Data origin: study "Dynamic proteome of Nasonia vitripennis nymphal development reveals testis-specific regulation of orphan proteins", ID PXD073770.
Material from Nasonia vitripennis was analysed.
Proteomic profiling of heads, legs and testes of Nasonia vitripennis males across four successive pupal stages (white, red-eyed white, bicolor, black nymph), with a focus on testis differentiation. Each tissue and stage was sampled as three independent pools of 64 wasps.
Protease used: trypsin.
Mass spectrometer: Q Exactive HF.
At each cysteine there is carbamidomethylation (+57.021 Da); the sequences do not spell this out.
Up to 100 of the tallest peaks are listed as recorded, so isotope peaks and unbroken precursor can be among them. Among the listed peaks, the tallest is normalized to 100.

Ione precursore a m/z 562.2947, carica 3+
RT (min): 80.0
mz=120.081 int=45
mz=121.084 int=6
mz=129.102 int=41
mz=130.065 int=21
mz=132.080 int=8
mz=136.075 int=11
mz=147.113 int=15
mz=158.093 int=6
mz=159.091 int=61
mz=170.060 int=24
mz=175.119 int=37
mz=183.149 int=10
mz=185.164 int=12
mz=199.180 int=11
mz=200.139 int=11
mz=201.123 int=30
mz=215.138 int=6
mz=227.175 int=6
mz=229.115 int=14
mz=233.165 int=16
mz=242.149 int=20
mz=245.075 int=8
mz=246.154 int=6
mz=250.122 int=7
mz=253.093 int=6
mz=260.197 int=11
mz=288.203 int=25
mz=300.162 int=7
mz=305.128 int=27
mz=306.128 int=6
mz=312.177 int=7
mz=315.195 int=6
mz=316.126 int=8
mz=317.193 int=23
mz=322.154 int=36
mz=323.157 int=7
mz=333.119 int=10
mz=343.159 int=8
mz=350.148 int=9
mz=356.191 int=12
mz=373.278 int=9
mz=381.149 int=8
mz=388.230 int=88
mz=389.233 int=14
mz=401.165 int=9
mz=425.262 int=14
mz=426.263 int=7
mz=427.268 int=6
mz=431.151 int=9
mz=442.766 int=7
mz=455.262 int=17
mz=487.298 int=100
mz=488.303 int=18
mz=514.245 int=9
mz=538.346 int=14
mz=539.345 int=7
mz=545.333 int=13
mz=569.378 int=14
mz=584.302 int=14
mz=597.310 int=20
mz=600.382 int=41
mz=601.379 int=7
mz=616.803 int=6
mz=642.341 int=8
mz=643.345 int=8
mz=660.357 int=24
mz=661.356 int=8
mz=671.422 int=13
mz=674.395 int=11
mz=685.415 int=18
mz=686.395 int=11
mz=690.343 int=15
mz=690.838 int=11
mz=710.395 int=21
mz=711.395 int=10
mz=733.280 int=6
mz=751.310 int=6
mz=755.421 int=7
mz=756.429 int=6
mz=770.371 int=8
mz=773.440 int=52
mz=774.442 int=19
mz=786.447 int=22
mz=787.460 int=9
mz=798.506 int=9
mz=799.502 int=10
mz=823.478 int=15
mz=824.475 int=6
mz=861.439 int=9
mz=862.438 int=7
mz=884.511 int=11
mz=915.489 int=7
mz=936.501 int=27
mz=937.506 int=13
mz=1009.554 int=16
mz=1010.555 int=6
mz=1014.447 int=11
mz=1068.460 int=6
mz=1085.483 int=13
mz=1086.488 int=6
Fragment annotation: 175.119 is y1 | 246.154 is y2 | 317.193 is y3 | 388.230 is y4 | 487.298 is y5 | 600.382 is y6 | 671.422 is y7 | 786.447 is y8 | 915.489 is y9 | 242.149 is b2 | 356.191 is b3 | 455.262 is b4 | 584.302 is b5 | 770.371 is b6 | 1014.447 is b8 | 1085.483 is b9 | 158.093 is y1-NH3 | 300.162 is y3-NH3 | 1068.460 is b9-NH3 | 427.268 is a4 | 343.159 is int NVE | 159.091 is imm(W) | 389.233 is y4 isotope | 488.303 is y5 isotope | 1086.488 is b9 isotope
Candidates:
#1 LQNVEWEDALVAAAR (0.99)
Modified residues: none; Calculated mass: 1683.8580 Da; Mass error: +2.5 ppm; Bond coverage: 13 of 14; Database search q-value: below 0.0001; Neutral mass: 1683.862 Da; Order not shown by the fragments: L1-Q2
Likely also present: AKLEEALQLFILHR/3 at m/z 561.00, with 200.139 is b2 | 312.177 is y2 | 425.262 is y3 | 538.346 is y4 | 642.341 is b6 | 685.415 is y5